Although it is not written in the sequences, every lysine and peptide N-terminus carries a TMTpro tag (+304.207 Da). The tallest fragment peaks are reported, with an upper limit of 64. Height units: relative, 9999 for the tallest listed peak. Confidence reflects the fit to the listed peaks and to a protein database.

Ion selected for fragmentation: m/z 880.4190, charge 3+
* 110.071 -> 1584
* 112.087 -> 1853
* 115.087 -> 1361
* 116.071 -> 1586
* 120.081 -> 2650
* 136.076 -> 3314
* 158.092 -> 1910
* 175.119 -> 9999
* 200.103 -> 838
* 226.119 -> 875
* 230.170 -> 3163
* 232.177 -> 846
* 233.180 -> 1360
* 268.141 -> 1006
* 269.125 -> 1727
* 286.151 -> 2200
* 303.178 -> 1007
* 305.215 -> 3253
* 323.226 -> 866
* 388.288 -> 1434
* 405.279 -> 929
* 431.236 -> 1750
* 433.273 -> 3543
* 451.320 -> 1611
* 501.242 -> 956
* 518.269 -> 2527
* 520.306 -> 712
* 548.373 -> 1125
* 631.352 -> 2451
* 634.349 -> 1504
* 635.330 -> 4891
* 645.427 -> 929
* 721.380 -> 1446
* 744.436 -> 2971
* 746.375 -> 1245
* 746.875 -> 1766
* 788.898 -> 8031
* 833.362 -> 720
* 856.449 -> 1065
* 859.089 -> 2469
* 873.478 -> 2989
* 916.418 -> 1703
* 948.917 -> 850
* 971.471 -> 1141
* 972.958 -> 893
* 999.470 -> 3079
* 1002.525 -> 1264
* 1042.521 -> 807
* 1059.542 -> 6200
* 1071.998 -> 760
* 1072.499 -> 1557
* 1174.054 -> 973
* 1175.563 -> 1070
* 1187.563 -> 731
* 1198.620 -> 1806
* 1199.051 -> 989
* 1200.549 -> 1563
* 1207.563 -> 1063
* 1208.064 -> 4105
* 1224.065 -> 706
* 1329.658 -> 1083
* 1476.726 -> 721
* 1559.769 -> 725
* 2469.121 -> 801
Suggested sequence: QSNSYDM(+15.99)FMRGEEILSGAQR (99%)
Modified residues: oxidation on M7
Monoisotopic mass: 2638.2440 Da
Bonds covered: 14 of 19
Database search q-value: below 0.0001
Taxon: Homo sapiens
Order taken from the database: Y5-D6, M7-R10, G17-A18
Assignments:
* 110.071 -> 1584 [?]
* 112.087 -> 1853 [imm. R-17]
* 115.087 -> 1361 [?]
* 116.071 -> 1586 [?]
* 120.081 -> 2650 [imm. F]
* 136.076 -> 3314 [imm. Y]
* 158.092 -> 1910 [y1-17]
* 175.119 -> 9999 [y1]
* 200.103 -> 838 [int AQ]
* 226.119 -> 875 [?]
* 230.170 -> 3163 [?]
* 232.177 -> 846 [?]
* 233.180 -> 1360 [?]
* 268.141 -> 1006 [?]
* 269.125 -> 1727 [?]
* 286.151 -> 2200 [y2-17]
* 303.178 -> 1007 [y2]
* 305.215 -> 3253 [whole tag]
* 323.226 -> 866 [?]
* 388.288 -> 1434 [?]
* 405.279 -> 929 [a1]
* 431.236 -> 1750 [y4]
* 433.273 -> 3543 [b1]
* 451.320 -> 1611 [?]
* 501.242 -> 956 [y5-17]
* 518.269 -> 2527 [y5]
* 520.306 -> 712 [b2]
* 548.373 -> 1125 [?]
* 631.352 -> 2451 [y6]
* 634.349 -> 1504 [b3]
* 635.330 -> 4891 [?]
* 645.427 -> 929 [?]
* 721.380 -> 1446 [b4]
* 744.436 -> 2971 [y7]
* 746.375 -> 1245 [?]
* 746.875 -> 1766 [?]
* 788.898 -> 8031 [?]
* 833.362 -> 720 [?]
* 856.449 -> 1065 [y8-17]
* 859.089 -> 2469 [precursor-64(3+)]
* 873.478 -> 2989 [y8]
* 916.418 -> 1703 [?]
* 948.917 -> 850 [?]
* 971.471 -> 1141 [a6]
* 972.958 -> 893 [?]
* 999.470 -> 3079 [b6]
* 1002.525 -> 1264 [y9]
* 1042.521 -> 807 [y10-17]
* 1059.542 -> 6200 [y10]
* 1071.998 -> 760 [?]
* 1072.499 -> 1557 [?]
* 1174.054 -> 973 [?]
* 1175.563 -> 1070 [?]
* 1187.563 -> 731 [?]
* 1198.620 -> 1806 [y11-17]
* 1199.051 -> 989 [?]
* 1200.549 -> 1563 [?]
* 1207.563 -> 1063 [?]
* 1208.064 -> 4105 [?]
* 1224.065 -> 706 [b19-18(2+)]
* 1329.658 -> 1083 [y12-17]
* 1476.726 -> 721 [y13-17]
* 1559.769 -> 725 [?]
* 2469.121 -> 801 [?]

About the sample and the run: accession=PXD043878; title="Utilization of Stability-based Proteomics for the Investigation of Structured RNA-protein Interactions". This sample is of Homo sapiens origin. Sample conditions: strain: LNCaP; material: nuclear lysate. The peptides come from proteins digested with trypsin. The spectra come from Orbitrap Exploris 480, and fragmentation was by HCD.